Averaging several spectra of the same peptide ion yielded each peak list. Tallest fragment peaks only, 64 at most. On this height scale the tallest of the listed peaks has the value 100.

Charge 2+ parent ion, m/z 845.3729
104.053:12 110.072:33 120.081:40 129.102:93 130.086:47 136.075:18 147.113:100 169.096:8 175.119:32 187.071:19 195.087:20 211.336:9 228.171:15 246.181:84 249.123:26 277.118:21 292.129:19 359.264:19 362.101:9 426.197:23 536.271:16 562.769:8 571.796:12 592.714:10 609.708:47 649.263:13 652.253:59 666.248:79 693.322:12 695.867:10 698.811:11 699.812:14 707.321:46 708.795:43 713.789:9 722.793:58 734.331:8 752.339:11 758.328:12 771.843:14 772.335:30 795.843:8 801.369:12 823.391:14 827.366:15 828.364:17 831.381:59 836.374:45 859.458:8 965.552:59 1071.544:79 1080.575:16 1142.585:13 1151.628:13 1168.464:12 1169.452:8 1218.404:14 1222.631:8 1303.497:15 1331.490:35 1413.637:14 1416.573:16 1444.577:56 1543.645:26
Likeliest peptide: GEMDDAPDENEALKR (high, 90%)
Modifications: none | Share of listed intensity explained: 15% | Source protein: Lon protease (lon, P0A9M0) | Protein's organism: Escherichia coli | Order not fixed by the main ion series: G1-E2, M3-D5, P7-D8, E9-K14
Fragment ions: y1 175.12, y7 859.46, y9 1071.54, y9++ 536.27, y10 1142.59, y10++ 571.80, y13++ 752.34, b2 187.07, b14++ 758.33, precursor-H2O++ 836.37, imm(M) 104.05

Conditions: Taxonomy: Escherichia coli. Ions fragmented via HCD.